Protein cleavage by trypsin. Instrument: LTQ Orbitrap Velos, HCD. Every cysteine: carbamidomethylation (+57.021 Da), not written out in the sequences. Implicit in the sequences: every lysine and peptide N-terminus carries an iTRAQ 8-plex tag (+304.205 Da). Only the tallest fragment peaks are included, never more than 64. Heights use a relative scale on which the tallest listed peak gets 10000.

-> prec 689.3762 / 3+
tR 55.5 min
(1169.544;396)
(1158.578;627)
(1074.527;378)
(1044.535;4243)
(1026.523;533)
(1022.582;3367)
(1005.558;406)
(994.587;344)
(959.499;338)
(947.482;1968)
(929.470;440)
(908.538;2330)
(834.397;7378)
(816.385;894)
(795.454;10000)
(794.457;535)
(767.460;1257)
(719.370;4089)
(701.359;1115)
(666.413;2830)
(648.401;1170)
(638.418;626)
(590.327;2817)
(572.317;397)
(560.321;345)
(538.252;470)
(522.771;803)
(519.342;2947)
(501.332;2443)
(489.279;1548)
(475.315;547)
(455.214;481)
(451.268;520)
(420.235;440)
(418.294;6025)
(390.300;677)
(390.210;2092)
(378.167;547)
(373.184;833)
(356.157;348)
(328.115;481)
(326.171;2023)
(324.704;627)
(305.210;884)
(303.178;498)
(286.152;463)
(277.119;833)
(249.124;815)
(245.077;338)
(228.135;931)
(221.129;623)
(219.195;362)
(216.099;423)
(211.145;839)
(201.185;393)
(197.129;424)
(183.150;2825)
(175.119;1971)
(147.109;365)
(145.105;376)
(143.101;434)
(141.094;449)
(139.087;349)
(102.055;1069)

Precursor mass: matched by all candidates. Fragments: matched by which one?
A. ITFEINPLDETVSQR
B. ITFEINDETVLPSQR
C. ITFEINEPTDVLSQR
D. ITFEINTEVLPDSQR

A = ITFEINPLDETVSQR. How many b and y ions match? 17 for A, 13 for B, 12 for C and 12 for D.

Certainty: very strong
Labelled peaks: 102.055 is immonium E | 175.119 is y1 | 183.150 is int(PL-CO) | 211.145 is int(PL) | 216.099 is int(SQ) | 221.129 is int(TF-CO) | 228.135 is int(IN) | 245.077 is int(DE) | 249.124 is int(TF) | 277.119 is int(FE) | 286.152 is y2-NH3 | 303.178 is y2 | 305.210 is whole tag | 326.171 is int(PLD) | 373.184 is y3-NH3 | 378.167 is int(TFE) | 390.210 is y3 | 390.300 is a1 | 418.294 is b1 | 455.214 is int(PLDE) | 489.279 is y4 | 501.332 is b2-H2O | 519.342 is b2 | 522.771 is y9²⁺ | 572.317 is y5-H2O | 590.327 is y5 | 638.418 is a3 | 648.401 is b3-H2O | 666.413 is b3 | 701.359 is y6-H2O | 719.370 is y6 | 767.460 is a4 | 795.454 is b4 | 816.385 is y7-H2O | 834.397 is y7 | 908.538 is b5 | 929.470 is y8-H2O | 947.482 is y8 | 994.587 is a6 | 1005.558 is b6-NH3 | 1022.582 is b6 | 1026.523 is y9-H2O | 1044.535 is y9 | 1158.578 is y10